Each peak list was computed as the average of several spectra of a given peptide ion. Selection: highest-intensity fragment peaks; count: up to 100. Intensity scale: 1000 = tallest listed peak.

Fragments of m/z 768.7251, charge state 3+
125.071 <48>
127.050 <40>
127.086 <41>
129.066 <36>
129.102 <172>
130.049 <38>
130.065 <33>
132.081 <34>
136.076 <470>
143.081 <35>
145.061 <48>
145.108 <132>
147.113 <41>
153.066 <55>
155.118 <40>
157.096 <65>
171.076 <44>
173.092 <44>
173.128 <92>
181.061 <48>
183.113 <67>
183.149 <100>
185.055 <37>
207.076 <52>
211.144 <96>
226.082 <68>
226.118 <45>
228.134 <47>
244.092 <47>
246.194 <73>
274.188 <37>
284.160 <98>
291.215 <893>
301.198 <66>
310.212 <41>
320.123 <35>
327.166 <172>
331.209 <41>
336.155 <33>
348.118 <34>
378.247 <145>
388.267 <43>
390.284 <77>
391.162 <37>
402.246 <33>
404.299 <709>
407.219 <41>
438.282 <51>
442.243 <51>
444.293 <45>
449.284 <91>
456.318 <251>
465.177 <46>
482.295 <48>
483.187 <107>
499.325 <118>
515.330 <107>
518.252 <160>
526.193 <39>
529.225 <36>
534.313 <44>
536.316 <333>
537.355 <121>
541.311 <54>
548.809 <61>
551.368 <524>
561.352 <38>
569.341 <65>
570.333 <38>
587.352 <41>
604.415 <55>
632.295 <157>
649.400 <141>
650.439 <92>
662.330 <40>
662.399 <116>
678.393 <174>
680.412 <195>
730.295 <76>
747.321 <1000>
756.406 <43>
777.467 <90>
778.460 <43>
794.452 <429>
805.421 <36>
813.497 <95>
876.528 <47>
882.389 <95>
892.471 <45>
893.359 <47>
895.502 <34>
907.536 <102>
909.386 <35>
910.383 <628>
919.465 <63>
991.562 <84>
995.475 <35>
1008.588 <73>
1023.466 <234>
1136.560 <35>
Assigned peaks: y1 at 291.215; y2 at 404.299; y3 at 551.368; y4 at 680.412; y5 at 794.452; y6 at 907.536; y7 at 1008.588; b3 at 518.252; b4 at 632.295; b5 at 747.321; b6 at 910.383; b7 at 1023.466; b8 at 1136.560; y1-NH3 at 274.188; y4-H2O at 662.399; y7-NH3 at 991.562; b5-NH3 at 730.295; b6-NH3 at 893.359; a6 at 882.389; a7 at 995.475; int(NE-H2O) at 226.082; int(IN) at 228.134; int(NE) at 244.092; int(NEF) at 391.162; Y immonium at 136.076; tag ion at 145.108
Candidates, best first:
1) (itraq4)-MNQNDYLLC(cam)TINEFLK(itraq4) (very high)
PTMs: an iTRAQ 4-plex tag on the N-terminus, carbamidomethylation on C9 and an iTRAQ 4-plex tag on K16
Formula: C96[13C]6H162N24[15N]2O30S2
Bond coverage: 13 of 15

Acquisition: Organism(s): Plasmodium falciparum. The technique used to fragment the peptides was HCD.